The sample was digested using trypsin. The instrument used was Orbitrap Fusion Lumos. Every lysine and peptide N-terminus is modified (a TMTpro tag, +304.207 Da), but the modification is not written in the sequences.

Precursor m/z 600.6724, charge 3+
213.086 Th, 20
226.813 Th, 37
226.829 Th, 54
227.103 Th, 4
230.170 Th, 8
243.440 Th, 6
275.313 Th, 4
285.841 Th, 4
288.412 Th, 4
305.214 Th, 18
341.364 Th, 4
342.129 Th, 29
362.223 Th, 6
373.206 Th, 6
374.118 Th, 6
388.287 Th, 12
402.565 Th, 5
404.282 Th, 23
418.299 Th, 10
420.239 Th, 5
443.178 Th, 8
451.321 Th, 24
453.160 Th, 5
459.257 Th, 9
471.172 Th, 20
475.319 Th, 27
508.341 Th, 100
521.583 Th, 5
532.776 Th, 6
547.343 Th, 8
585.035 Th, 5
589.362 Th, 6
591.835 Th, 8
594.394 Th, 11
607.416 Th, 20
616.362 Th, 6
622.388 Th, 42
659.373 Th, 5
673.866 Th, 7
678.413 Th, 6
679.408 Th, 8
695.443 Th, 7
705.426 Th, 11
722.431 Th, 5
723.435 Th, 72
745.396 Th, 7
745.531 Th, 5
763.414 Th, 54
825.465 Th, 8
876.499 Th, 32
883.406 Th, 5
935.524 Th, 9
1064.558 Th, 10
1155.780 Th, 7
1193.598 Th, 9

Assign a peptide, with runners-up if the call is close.
VAFTPDEEVGK
ID confidence: confident, 99%
Could also be: none found

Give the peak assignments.
int(PD) = 213.086 | intact tag = 305.214 | int(PDE) = 342.129 | int(DEE) = 374.118 | b1 = 404.282 | int(TPDE) = 443.178 | y1 = 451.321 | int(PDEE) = 471.172 | b2 = 475.319 | y2 = 508.341 | a3 = 594.394 | y3 = 607.416 | b3 = 622.388 | a4 = 695.443 | b4-18 = 705.426 | b4 = 723.435 | b6 = 935.524 | b7 = 1064.558 | b8 = 1193.598

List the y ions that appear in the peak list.
y1, y2 and y3.

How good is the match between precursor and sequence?
The theoretical value, m/z 600.6727, yields a relative error of -0.5 ppm.

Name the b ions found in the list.
b1, b2, b3, b4, b6, b7 and b8.